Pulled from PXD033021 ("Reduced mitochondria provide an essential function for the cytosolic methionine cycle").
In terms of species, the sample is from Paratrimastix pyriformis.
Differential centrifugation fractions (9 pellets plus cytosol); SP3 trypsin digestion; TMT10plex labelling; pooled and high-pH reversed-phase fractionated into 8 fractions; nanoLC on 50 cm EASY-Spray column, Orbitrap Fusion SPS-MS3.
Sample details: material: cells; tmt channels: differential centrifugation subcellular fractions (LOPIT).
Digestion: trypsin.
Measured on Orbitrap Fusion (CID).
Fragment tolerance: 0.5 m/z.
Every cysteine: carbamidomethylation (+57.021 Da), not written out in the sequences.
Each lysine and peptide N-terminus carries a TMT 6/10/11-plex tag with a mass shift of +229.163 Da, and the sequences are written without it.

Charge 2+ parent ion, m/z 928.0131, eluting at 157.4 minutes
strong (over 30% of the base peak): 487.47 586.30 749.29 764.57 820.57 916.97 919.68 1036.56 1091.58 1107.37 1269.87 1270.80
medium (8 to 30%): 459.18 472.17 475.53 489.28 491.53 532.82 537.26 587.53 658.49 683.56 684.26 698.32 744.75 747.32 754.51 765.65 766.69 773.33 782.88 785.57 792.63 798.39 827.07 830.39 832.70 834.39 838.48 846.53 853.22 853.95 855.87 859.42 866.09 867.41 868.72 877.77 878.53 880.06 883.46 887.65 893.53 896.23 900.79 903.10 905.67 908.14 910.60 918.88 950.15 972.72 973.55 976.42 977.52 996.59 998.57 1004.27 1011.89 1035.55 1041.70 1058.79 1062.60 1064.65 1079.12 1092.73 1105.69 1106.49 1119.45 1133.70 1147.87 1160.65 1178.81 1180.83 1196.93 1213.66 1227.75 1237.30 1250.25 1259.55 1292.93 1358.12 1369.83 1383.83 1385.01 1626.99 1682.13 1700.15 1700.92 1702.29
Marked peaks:
m/z 472.17: y4
m/z 487.47: b3
m/z 586.30: b4
m/z 749.29: b5
m/z 764.57: y6
m/z 765.65: y6 iso1
m/z 820.57: b6
m/z 976.42: b8
m/z 1035.55: y9
m/z 1091.58: b9
m/z 1092.73: b9 iso1
m/z 1106.49: y10
m/z 1269.87: y11
m/z 1383.83: b11
Ranking:
1) GTVVYAGVDYEAILR [secure, 99%]
Formula: C82[13C]4H136N19[15N]O25
Precursor mass error: +1.4 ppm
Explained intensity: 24%
Bonds covered: 7 of 14
Protein match: Cobalamin synthesis protein P47K (PAPYR_6463, A0ABQ8UME8)
Position in protein: 759-773
Protein's organism: Paratrimastix pyriformis
Precursor neutral mass: 1854.012 Da